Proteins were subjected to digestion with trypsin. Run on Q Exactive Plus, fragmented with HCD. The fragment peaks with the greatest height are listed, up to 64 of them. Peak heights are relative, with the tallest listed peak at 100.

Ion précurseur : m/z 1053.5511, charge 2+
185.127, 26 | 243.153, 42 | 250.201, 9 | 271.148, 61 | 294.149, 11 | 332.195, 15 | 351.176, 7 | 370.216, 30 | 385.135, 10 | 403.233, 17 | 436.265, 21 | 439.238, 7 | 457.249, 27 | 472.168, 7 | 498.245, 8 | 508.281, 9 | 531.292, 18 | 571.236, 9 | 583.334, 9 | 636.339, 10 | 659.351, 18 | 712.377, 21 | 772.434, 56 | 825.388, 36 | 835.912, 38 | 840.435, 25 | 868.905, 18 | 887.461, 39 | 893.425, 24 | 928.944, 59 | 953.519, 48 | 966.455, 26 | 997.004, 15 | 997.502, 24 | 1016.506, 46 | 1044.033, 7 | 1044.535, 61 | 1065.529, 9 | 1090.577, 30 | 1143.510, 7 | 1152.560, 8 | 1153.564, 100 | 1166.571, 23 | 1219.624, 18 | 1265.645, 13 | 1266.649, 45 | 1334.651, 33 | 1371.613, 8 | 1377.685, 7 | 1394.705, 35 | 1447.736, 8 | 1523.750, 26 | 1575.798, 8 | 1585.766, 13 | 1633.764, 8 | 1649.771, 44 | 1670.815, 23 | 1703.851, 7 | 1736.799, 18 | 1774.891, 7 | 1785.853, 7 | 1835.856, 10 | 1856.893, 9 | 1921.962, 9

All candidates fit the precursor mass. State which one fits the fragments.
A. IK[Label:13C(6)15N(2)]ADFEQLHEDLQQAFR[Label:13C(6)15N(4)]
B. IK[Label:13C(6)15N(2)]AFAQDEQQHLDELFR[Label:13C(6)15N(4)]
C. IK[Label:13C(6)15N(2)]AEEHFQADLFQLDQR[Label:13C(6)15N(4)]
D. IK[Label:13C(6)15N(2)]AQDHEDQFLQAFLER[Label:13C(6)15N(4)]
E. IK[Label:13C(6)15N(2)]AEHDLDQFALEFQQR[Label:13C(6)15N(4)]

A = IK[Label:13C(6)15N(2)]ADFEQLHEDLQQAFR[Label:13C(6)15N(4)]. Matched b and y ion counts: 33 for A, 10 for B, 9 for C, 8 for D and 8 for E.

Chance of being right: 0.90
Peak identities: 185.127 (y1), 250.201 (b2), 332.195 (y2), 403.233 (y3), 436.265 (b4), 531.292 (y4), 583.334 (b5), 659.351 (y5), 712.377 (b6), 772.434 (y6), 835.912 (y13++), 840.435 (b7), 887.461 (y7), 893.425 (y14++), 928.944 (y15++), 953.519 (b8), 997.004 (y16++), 997.502 (y16++ 13C), 1016.506 (y8), 1044.535 (precursor-H2O++), 1090.577 (b9), 1153.564 (y9), 1219.624 (b10), 1266.649 (y10), 1334.651 (b11), 1377.685 (y11-NH3), 1394.705 (y11), 1447.736 (b12), 1523.750 (y12), 1575.798 (b13), 1670.815 (y13), 1703.851 (b14), 1774.891 (b15), 1785.853 (y14), 1856.893 (y15), 1921.962 (b16)